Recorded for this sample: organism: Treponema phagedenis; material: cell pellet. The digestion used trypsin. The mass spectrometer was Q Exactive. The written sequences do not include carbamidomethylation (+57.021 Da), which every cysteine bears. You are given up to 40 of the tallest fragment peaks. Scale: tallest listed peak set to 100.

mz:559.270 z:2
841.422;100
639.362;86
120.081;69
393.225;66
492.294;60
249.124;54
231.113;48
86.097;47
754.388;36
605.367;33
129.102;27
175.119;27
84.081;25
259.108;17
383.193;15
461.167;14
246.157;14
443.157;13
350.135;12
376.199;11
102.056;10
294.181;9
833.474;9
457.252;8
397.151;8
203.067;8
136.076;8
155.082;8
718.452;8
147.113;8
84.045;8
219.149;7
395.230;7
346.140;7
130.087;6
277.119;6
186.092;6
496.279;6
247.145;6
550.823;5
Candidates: {"EFSDFVFAR": 0.99}
Mods: none; Formula: C53H72N12O15; Monoisotopic mass: 1116.5240 Da; From protein: DNA polymerase III subunit alpha (dnaE, A0A0B7GS92); Measured neutral mass: 1116.525 Da
Peak assignments: 84.045 Imm-E-H2O; 102.056 a(1); 120.081 Imm-F; 175.119 y(1); 203.067 int(SD); 219.149 int(FV-CO); 246.157 y(2); 247.145 int(FV); 249.124 a(2); 259.108 b(2)-H2O; 277.119 b(2); 346.140 b(3)-H2O; 350.135 int(FSD); 376.199 y(3)-NH3; 393.225 y(3); 461.167 b(4)-H2O; 492.294 y(4); 639.362 y(5); 754.388 y(6); 841.422 y(7)